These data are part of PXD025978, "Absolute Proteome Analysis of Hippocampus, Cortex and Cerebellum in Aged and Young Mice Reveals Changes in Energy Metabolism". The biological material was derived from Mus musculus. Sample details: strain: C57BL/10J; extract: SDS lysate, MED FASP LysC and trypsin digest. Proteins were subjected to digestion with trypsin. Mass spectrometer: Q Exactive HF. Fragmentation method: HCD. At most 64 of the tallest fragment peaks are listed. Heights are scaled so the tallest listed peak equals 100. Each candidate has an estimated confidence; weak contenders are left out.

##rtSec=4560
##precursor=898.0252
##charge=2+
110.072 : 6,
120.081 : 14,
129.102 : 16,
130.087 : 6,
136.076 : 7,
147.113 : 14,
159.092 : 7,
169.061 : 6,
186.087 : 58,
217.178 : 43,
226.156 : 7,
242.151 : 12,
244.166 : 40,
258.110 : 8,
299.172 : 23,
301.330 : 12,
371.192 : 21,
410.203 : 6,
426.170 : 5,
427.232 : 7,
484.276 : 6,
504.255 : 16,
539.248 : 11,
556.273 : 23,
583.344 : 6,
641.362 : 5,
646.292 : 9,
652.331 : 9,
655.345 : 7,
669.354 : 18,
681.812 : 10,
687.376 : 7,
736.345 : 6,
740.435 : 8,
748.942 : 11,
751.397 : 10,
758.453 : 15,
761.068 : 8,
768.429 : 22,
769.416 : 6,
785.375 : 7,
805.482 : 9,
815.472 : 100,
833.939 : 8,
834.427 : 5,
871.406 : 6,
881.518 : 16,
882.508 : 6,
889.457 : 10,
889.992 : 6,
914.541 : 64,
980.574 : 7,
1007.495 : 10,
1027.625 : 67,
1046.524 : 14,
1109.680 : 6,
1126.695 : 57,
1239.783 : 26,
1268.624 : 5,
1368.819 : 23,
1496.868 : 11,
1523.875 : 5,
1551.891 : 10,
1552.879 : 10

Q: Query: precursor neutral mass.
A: The neutral mass is 1794.036 Da, from (m/z − 1.00728) × 2.

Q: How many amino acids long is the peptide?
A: A total of 17 residues.

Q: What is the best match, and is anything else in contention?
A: GQIQEIVLVGGSTRIPK - 99%

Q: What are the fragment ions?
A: 147.113 is y1, 244.166 is y2, 758.453 is y7, 815.472 is y8, 914.541 is y9, 1027.625 is y10, 1126.695 is y11, 1239.783 is y12, 1368.819 is y13, 1496.868 is y14, 748.942 is y14^2, 805.482 is y15^2, 186.087 is b2, 299.172 is b3, 427.232 is b4, 556.273 is b5, 669.354 is b6, 768.429 is b7, 881.518 is b8, 980.574 is b9, 1551.891 is b15, 129.102 is y1-H2O, 130.087 is y1-NH3, 226.156 is y2-H2O, 740.435 is y7-H2O, 1109.680 is y11-NH3, 169.061 is b2-NH3, 410.203 is b4-NH3, 539.248 is b5-NH3, 652.331 is b6-NH3, 751.397 is b7-NH3, 641.362 is a6, 242.151 is int QI, 258.110 is int QE, 371.192 is int IQE, 484.276 is int IQEI

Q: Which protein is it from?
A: Heat shock-related 70 kDa protein 2 (Hspa2, P17156), residues 332 to 348 (shared; other genes: 1).

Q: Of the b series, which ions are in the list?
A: b2, b3, b4, b5, b6, b7, b8, b9 and b15.

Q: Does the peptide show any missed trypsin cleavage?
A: 1 in total, after R14.

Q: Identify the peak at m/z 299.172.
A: The peak at m/z 299.172 is assigned to b3, which represents the first 3 residues (GQI), charge 1+.